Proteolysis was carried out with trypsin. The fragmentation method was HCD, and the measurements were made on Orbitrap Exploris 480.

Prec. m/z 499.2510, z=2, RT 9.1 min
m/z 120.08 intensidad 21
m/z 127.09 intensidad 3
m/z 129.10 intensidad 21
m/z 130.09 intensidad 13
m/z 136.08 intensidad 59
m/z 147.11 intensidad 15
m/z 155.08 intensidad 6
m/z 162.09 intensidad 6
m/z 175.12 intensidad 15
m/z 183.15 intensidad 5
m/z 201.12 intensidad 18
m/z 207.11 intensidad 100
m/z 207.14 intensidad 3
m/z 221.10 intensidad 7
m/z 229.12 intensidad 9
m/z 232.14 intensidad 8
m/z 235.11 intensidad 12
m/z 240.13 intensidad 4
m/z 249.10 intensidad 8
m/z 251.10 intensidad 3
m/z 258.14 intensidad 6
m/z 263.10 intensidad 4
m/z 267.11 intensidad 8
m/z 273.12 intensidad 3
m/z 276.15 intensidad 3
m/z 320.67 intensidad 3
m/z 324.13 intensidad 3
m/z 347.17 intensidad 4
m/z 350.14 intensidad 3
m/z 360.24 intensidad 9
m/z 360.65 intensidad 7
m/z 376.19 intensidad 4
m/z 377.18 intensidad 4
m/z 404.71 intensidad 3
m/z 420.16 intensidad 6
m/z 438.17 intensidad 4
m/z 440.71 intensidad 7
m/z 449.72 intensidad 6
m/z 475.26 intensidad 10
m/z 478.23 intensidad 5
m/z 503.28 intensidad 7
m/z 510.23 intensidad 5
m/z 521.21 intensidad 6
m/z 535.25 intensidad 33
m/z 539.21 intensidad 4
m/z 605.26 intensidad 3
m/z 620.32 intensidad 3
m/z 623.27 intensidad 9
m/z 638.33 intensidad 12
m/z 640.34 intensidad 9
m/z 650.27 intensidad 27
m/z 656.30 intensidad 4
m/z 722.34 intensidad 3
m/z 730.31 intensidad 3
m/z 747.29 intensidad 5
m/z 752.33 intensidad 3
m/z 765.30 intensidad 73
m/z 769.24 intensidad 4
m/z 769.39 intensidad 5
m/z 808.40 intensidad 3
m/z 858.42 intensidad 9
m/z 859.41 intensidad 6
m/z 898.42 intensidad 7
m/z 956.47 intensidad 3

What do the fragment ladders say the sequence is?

A neutral mass of 996.487 Da follows from the precursor at m/z 499.2510 with charge 2+.

From a start of water plus a proton (19.018), the y ions read from the C-terminal end:
y1 147.11: +128.09 = K
y2 276.15: +129.04 = E
y 503.28: +227.13 = tentatively A + R, or L/I + N, or Q + V, order unknown
y 640.34: +137.06 = H
y 769.39: +129.05 = E
y 898.42: +129.03 = E
MH+ - last y ion: 99.07 = V

From a start of one proton (1.007), the b ions read from the N-terminal end:
b2 229.12: +228.11 = tentatively D + L/I, or E + V, or M + P, order unknown
b 623.27: +394.15 = residues not identified by this step
b 722.34: +99.07 = V
Step from the last b ion to MH+ less water: 257.14 = tentatively E + K, or R + T, order unknown

The complement of y 503.28 lies 128.05 from b 623.27: tentatively Q, or A + G, order unknown

Result: VEEH<128.05>VEK, incomplete where a mass is shown.

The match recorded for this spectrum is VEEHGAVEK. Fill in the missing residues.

128.05: GA, 128.059 by calculation
Its calculated mass is 996.488 Da, and the precursor gives 996.487.

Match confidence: 0.99
Explained peaks: 147.11 (y1) | 276.15 (y2) | 503.28 (y5) | 640.34 (y6) | 320.67 (y6^2+) | 769.39 (y7) | 898.42 (y8) | 449.72 (y8^2+) | 229.12 (b2) | 623.27 (b6) | 722.34 (b7) | 129.10 (y1-H2O) | 130.09 (y1-NH3) | 258.14 (y2-H2O) | 376.19 (y7-H2O^2+) | 440.71 (y8-H2O^2+) | 605.26 (b6-H2O) | 201.12 (a2)